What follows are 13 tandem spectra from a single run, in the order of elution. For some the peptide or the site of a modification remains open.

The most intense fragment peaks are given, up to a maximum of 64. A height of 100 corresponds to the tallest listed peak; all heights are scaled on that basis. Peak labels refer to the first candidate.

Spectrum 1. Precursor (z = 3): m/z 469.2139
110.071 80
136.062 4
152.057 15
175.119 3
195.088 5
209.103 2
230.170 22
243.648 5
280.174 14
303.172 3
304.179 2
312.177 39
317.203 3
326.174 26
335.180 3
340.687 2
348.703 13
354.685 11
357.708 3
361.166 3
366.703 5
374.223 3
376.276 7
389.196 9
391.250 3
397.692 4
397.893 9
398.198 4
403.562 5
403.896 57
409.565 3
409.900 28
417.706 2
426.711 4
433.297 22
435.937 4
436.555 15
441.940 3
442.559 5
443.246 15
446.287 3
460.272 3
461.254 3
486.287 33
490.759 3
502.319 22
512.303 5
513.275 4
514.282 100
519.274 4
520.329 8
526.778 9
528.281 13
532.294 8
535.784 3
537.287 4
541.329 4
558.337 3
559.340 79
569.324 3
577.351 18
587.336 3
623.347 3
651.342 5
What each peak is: 376.28 [y1]; 433.30 [y2]; 397.69 [y5 2+]; 317.20 [b1]; 374.22 [b2]; 502.32 [y3-H3PO4]; 559.34 [y4-H3PO4]; 280.17 [y4-H3PO4 2+]; 348.70 [y5-H3PO4 2+]; 443.25 [b3-H3PO4]; 514.28 [b4-H3PO4]; 651.34 [b5-H3PO4]; 326.17 [b5-H3PO4 2+]; 354.69 [b6-H3PO4 2+]; 436.56 [precursor-H3PO4 3+]; 195.09 [internal HG]; 209.10 [internal AH]; 110.07 [imm. H]; 230.17 [intact tag]
Suggested sequence: [+229.1629]-SGS[+79.9663]AHGS[+79.9663]GK[+229.1629] 98%

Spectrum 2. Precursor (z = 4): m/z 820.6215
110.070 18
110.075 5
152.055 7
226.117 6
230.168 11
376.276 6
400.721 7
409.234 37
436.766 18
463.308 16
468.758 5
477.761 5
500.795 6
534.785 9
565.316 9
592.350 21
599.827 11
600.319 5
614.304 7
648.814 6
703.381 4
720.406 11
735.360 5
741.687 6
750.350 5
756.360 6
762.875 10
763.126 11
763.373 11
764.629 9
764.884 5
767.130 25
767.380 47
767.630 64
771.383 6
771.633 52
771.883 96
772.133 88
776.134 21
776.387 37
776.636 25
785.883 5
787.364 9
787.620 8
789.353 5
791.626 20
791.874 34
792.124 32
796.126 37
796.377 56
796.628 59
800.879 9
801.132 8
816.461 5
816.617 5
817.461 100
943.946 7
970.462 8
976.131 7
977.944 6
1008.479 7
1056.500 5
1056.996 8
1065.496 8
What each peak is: 376.28 [y1]; 463.31 [y2]; 592.35 [y3]; 720.41 [y4]; 817.46 [y5]; 409.23 [y5 2+]; 477.76 [y6 2+]; 534.79 [y7 2+]; 735.36 [y11 2+]; 785.88 [y12 2+]; 614.30 [b6 2+]; 703.38 [y4-NH3]; 400.72 [y5-NH3 2+]; 468.76 [y6-H2O 2+]; 977.94 [y16-H3PO4 2+]; 436.77 [b4-H3PO4 2+]; 500.80 [b5-H3PO4 2+]; 565.32 [b6-H3PO4 2+]; 648.81 [b7-H3PO4 2+]; 796.13 [precursor-H3PO4 4+]; 110.07 [imm. H]; 230.17 [intact tag]; 796.38 [precursor-H3PO4 4+ 13C]; 796.63 [precursor-H3PO4 4+ 13C2]
Suggested sequence: [+229.1629]-EK[+229.1629]SS[+79.9663]QES[+79.9663]GEETGSQENHPQESK[+229.1629] 50%; or [+229.1629]-EK[+229.1629]S[+79.9663]SQES[+79.9663]GEETGSQENHPQESK[+229.1629] 45%
Same sequence; the site is what is uncertain.

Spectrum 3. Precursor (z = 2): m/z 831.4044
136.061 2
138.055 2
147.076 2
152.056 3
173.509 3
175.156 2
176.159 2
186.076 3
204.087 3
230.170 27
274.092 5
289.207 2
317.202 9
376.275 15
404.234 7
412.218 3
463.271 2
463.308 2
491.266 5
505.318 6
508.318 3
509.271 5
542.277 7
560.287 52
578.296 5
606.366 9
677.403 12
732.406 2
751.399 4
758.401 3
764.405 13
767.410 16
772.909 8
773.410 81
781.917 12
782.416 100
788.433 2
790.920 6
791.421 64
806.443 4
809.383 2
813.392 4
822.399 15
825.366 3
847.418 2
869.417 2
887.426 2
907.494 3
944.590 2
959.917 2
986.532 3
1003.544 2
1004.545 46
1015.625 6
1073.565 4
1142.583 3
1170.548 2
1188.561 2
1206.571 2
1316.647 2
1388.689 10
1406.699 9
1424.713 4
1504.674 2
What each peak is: 376.28 [y1]; 505.32 [y2]; 606.37 [y3]; 677.40 [y4]; 806.44 [y5]; 907.49 [y6]; 1004.55 [y7]; 317.20 [b1]; 404.23 [b2]; 491.27 [b3]; 788.43 [y5-H2O]; 986.53 [y7-H2O]; 1073.57 [y8-H3PO4]; 560.29 [b4-H3PO4]; 887.43 [b7-H3PO4]; 1188.56 [b10-H3PO4]; 289.21 [a1]; 463.27 [a3]; 782.42 [precursor-H3PO4 2+]; 822.40 [precursor-H2O 2+]; 230.17 [intact tag]
Suggested sequence: [+229.1629]-SSSS[+79.9663]PTEATEK[+229.1629] 99%

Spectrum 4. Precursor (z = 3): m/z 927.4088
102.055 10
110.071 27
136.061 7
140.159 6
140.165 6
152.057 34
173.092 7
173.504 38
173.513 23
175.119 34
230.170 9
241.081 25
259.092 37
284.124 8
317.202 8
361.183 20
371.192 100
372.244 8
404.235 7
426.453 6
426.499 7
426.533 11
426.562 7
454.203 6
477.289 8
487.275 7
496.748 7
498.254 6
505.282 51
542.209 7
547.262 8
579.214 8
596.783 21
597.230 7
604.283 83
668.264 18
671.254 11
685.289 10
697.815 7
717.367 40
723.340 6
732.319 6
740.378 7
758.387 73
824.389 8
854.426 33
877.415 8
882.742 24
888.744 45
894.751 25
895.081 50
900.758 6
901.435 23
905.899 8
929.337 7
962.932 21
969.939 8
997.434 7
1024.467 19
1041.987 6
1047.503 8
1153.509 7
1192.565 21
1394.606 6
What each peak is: 175.12 [y1]; 361.18 [y3]; 547.26 [y4]; 604.28 [y5]; 717.37 [y6]; 854.43 [y7]; 1192.57 [y11]; 596.78 [y11 2+]; 697.82 [y13 2+]; 962.93 [y19 2+]; 317.20 [b1]; 404.24 [b2]; 505.28 [b3]; 732.32 [y14-H2O 2+]; 997.43 [y20-H3PO4 2+]; 487.28 [b3-H2O]; 758.39 [b6-H3PO4]; 477.29 [a3]; 894.75 [precursor-H3PO4 3+]; 102.06 [imm. E]; 110.07 [imm. H]; 230.17 [intact tag]; 895.08 [precursor-H3PO4 3+ 13C]
Suggested sequence: [+229.1629]-SSTPSS[+79.9663]PTGTSSSDSGGHHIGWGER 85%; or [+229.1629]-SSTPS[+79.9663]SPTGTSSSDSGGHHIGWGER 10%
Same sequence; the site is what is uncertain.

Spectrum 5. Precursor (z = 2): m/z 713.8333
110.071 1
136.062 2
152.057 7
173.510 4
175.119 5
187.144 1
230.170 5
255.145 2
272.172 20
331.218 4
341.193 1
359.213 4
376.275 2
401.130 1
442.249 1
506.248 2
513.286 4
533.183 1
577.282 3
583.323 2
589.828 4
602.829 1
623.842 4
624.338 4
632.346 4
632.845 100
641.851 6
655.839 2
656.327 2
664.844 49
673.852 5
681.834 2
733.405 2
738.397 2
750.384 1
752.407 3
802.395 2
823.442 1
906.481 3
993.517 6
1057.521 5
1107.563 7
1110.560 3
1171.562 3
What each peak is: 175.12 [y1]; 272.17 [y2]; 359.21 [b1]; 506.25 [b2]; 577.28 [b3]; 802.40 [b5]; 255.15 [y2-NH3]; 341.19 [y3-H3PO4]; 752.41 [y7-H3PO4]; 823.44 [y8-H3PO4]; 442.25 [b2-CH4SO]; 513.29 [b3-CH4SO]; 656.33 [b4-H2O]; 738.40 [b5-CH4SO]; 1057.52 [b8-H3PO4]; 331.22 [a1]; 664.84 [precursor-H3PO4 2+]; 681.83 [precursor-CH4SO 2+]; 230.17 [intact tag]
Suggested sequence: [+229.1629]-EM[+15.9949]APQSVS[+79.9663]PR 95%

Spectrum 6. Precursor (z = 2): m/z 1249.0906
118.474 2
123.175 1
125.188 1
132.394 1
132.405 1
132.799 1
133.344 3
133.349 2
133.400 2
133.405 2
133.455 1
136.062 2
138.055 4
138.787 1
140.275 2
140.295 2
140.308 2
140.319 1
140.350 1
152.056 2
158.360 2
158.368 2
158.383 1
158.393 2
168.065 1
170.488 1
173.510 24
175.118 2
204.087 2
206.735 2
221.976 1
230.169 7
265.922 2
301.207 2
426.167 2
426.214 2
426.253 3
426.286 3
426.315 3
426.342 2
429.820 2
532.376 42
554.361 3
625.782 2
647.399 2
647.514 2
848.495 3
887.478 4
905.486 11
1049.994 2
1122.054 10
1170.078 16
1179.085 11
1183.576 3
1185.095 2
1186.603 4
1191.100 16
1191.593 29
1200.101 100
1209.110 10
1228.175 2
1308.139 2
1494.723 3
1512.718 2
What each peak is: 175.12 [y1]; 532.38 [y2]; 647.40 [y3]; 905.49 [y5]; 301.21 [b1]; 554.36 [b3]; 887.48 [y5-H2O]; 1049.99 [y15-H3PO4 2+]; 848.50 [b6-H3PO4]; 1494.72 [b11-H3PO4]; 1200.10 [precursor-H3PO4 2+]; 230.17 [intact tag]
Suggested sequence: [+229.1629]-APRPQS[+79.9663]EESWDEEDK[+229.1629]R 70%; or [+229.1629]-APRPQSEES[+79.9663]WDEEDK[+229.1629]R 20%
Same sequence; the site is what is uncertain.

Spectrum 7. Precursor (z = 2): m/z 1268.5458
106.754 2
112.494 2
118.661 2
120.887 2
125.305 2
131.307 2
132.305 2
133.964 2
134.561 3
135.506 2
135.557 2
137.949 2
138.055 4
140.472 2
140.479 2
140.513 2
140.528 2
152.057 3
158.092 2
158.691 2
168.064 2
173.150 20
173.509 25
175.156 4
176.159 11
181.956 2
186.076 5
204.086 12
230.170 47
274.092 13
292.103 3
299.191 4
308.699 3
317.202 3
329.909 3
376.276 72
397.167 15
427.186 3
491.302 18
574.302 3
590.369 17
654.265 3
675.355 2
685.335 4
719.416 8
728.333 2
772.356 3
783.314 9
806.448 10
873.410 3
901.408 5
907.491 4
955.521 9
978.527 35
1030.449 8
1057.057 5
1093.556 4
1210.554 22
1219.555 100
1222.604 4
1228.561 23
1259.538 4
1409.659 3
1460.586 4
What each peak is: 376.28 [y1]; 491.30 [y2]; 590.37 [y3]; 719.42 [y4]; 806.45 [y5]; 907.49 [y6]; 978.53 [y7]; 1093.56 [y8]; 1222.60 [y9]; 397.17 [b1]; 654.27 [b3]; 783.31 [b4]; 685.34 [b4-H3PO4]; 772.36 [b5-H3PO4]; 901.41 [b6-H3PO4]; 1030.45 [b7-H3PO4]; 1460.59 [b11-H3PO4]; 1219.56 [precursor-H3PO4 2+]; 1259.54 [precursor-H2O 2+]; 230.17 [intact tag]
Suggested sequence: [+229.1629]-S[+79.9663]QEESEEGEEDATSEVDK[+229.1629] 98%

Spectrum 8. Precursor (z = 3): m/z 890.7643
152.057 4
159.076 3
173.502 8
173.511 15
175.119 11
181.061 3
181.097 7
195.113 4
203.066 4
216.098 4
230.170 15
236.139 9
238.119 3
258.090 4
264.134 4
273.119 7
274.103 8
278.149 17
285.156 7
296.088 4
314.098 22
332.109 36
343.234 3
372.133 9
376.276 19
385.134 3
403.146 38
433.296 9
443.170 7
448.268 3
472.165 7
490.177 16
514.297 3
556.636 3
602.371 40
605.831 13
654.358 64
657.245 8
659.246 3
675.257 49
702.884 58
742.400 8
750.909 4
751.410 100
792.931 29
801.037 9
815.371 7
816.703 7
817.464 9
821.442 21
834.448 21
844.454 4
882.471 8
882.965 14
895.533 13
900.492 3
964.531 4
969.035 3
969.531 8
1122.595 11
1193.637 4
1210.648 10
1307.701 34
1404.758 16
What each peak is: 175.12 [y1]; 895.53 [y5]; 448.27 [y5 2+]; 1210.65 [y8]; 605.83 [y8 2+]; 1307.70 [y9]; 654.36 [y9 2+]; 1404.76 [y10]; 702.88 [y10 2+]; 751.41 [y11 2+]; 332.11 [b3]; 403.15 [b4]; 490.18 [b5]; 675.26 [b7]; 1193.64 [y8-NH3]; 742.40 [y11-H2O 2+]; 792.93 [y12-H3PO4 2+]; 314.10 [b3-H2O]; 385.13 [b4-H2O]; 472.17 [b5-H2O]; 657.25 [b7-H2O]; 159.08 [internal AS]; 195.11 [internal PP]; 203.07 [internal SD]; 216.10 [internal SQ]; 273.12 [internal SQG]; 274.10 [internal SDA]; 285.16 [internal QGV]; 230.17 [intact tag]
Suggested sequence: [+42.0106]-SSDASQGVITT[+79.9663]PPPPSMPHK[+229.1629]ER 98%

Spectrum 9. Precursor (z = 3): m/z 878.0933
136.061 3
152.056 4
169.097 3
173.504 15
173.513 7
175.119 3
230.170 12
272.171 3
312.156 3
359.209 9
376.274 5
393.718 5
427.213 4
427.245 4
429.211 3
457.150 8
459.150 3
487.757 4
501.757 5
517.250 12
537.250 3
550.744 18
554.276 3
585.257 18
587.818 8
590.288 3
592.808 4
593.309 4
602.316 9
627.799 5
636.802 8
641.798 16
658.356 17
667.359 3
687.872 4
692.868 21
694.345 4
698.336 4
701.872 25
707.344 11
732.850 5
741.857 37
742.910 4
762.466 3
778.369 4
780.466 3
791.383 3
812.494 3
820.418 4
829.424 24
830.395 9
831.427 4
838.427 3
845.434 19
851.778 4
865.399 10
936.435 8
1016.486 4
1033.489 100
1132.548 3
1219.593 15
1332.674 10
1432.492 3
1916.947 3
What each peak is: 175.12 [y1]; 590.29 [y6]; 778.37 [y8]; 865.40 [y9]; 936.44 [y10]; 1033.49 [y11]; 517.25 [y11 2+]; 1132.55 [y12]; 1219.59 [y13]; 1332.67 [y14]; 831.43 [y17 2+]; 359.21 [b1]; 550.74 [b7 2+]; 707.34 [b10 2+]; 429.21 [y4-NH3]; 393.72 [b5-H3PO4 2+]; 501.76 [b7-H3PO4 2+]; 585.26 [b8-H2O 2+]; 641.80 [b9-H2O 2+]; 658.36 [b10-H3PO4 2+]; 698.34 [b10-H2O 2+]; 701.87 [b11-H3PO4 2+]; 741.86 [b11-H2O 2+]; 791.38 [b12-H2O 2+]; 845.43 [precursor-H3PO4 3+]; 169.10 [internal PA]; 230.17 [intact tag]
Suggested sequence: [+229.1629]-ETRTS[+79.9663]SESIISVPASSTSGSPSR 60%; or [+229.1629]-ETRT[+79.9663]SSESIISVPASSTSGSPSR 20%; or [+229.1629]-ET[+79.9663]RTSSESIISVPASSTSGSPSR 15%
Same sequence; the site is what is uncertain.

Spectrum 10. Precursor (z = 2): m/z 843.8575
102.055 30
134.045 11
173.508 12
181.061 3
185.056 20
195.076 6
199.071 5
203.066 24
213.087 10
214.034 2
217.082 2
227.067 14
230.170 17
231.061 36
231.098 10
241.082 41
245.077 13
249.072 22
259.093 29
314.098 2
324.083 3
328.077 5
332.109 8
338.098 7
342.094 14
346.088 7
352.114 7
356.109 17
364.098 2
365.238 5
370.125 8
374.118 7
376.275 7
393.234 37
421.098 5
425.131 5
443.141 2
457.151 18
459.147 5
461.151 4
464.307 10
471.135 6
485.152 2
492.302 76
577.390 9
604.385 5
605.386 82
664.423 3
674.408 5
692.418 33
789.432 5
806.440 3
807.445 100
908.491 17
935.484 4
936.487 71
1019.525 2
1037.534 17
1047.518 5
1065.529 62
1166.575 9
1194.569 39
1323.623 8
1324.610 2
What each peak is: 134.05 [y1]; 249.07 [y2]; 364.10 [y3]; 393.23 [b1]; 492.30 [b2]; 605.39 [b3]; 692.42 [b4]; 807.45 [b5]; 936.49 [b6]; 1065.53 [b7]; 1194.57 [b8]; 1323.62 [b9]; 231.06 [y2-H2O]; 346.09 [y3-H2O]; 674.41 [b4-H2O]; 789.43 [b5-H2O]; 1047.52 [b7-H2O]; 365.24 [a1]; 464.31 [a2]; 577.39 [a3]; 664.42 [a4]; 908.49 [a6]; 1037.53 [a7]; 1166.58 [a8]; 185.06 [internal SD-H2O]; 203.07 [internal SD]; 217.08 [internal DE-CO]; 227.07 [internal DE-H2O]; 231.10 [internal EE-CO]; 241.08 [internal EE-H2O]; 245.08 [internal DE]; 259.09 [internal EE]; 314.10 [internal SDE-H2O]; 332.11 [internal SDE]; 356.11 [internal DEE-H2O]; 374.12 [internal DEE]; 461.15 [internal SDEE]; 102.06 [imm. E]; 230.17 [intact tag]
Suggested sequence: [+229.1629]-YVISDEEEEDDD 99%

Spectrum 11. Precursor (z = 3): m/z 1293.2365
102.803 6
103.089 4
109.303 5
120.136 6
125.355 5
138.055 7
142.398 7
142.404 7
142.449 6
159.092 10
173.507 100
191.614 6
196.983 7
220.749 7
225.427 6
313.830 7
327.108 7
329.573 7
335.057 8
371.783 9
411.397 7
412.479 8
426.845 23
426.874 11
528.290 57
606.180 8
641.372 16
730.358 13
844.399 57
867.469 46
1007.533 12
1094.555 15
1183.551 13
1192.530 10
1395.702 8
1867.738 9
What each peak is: 528.29 [y5]; 641.37 [y6]; 867.47 [y8]; 1192.53 [y11]; 730.36 [b5]; 844.40 [b6]; 1183.55 [b9]; 1007.53 [y10-H3PO4]; 1094.56 [y11-H3PO4]; 1395.70 [y14-H3PO4]; 159.09 [imm. W]
Suggested sequence: [+229.1629]-GAEQDNPNQYSWGENYAGSSGLMSAS[+79.9663]PELGPAQR 90%

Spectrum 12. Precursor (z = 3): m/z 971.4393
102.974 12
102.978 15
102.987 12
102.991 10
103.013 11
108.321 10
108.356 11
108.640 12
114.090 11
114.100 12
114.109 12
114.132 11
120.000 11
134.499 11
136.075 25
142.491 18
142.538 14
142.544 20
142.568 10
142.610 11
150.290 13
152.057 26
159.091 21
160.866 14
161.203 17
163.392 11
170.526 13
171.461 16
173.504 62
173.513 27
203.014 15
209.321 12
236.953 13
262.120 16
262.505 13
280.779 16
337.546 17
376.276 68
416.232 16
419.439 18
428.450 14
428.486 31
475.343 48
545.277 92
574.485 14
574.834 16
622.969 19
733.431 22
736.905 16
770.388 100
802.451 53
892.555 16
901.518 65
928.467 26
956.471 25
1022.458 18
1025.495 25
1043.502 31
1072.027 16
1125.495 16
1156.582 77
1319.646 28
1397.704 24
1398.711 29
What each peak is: 376.28 [y1]; 475.34 [y2]; 733.43 [y4]; 416.23 [b2]; 545.28 [b3]; 770.39 [b5]; 956.47 [b6]; 1043.50 [b7]; 1156.58 [b8]; 1319.65 [b9]; 802.45 [y5-H3PO4]; 901.52 [y6-H3PO4]; 1025.50 [b7-H2O]; 928.47 [a6]; 136.08 [imm. Y]; 159.09 [imm. W]
Suggested sequence: [+229.1629]-ADEPQWSLYPSDS[+79.9663]QVS[+79.9663]EEVK[+229.1629] 55%; or [+229.1629]-ADEPQWSLYPS[+79.9663]DSQVS[+79.9663]EEVK[+229.1629] 45%
Same sequence; the site is what is uncertain.

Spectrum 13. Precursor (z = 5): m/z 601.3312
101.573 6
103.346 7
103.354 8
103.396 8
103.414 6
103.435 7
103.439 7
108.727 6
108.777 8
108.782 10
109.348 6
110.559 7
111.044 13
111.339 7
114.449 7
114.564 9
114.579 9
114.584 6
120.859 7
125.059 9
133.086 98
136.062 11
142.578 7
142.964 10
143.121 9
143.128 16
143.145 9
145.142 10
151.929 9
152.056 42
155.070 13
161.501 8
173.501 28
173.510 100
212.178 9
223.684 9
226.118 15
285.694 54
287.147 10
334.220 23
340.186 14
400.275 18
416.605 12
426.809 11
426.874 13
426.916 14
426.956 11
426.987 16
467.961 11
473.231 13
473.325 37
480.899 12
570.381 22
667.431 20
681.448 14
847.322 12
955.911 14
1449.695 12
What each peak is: 473.33 [y2]; 570.38 [y3]; 285.69 [y3 2+]; 667.43 [y4]; 334.22 [y4 2+]; 400.28 [b2]; 681.45 [b5]; 226.12 [internal PGA]; 340.19 [internal PEL]
Suggested sequence: [+229.1629]-GIPLATGDTS[+79.9663]PEPELLPGAPLPPPK[+229.1629] 35%; or [+229.1629]-GIPLAT[+79.9663]GDTSPEPELLPGAPLPPPK[+229.1629] 15%; or [+229.1629]-GIPLATGDT[+79.9663]SPEPELLPGAPLPPPK[+229.1629] 5%
Same sequence; the site is what is uncertain.

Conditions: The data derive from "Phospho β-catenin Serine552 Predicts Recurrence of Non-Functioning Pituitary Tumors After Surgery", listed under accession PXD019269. This sample is of Homo sapiens origin. Conditions of this sample: material: pituitary tumour tissue; clinical group: non-functioning pituitary tumour; extract: TiO2 phosphopeptide enrichment; tmt channels: non-invasive/non-recurrent (126), invasive (127, 129), recurrent (130); fraction: bRPLC fraction 6. The digestion used trypsin. How were the spectra acquired? On LTQ Orbitrap, using HCD.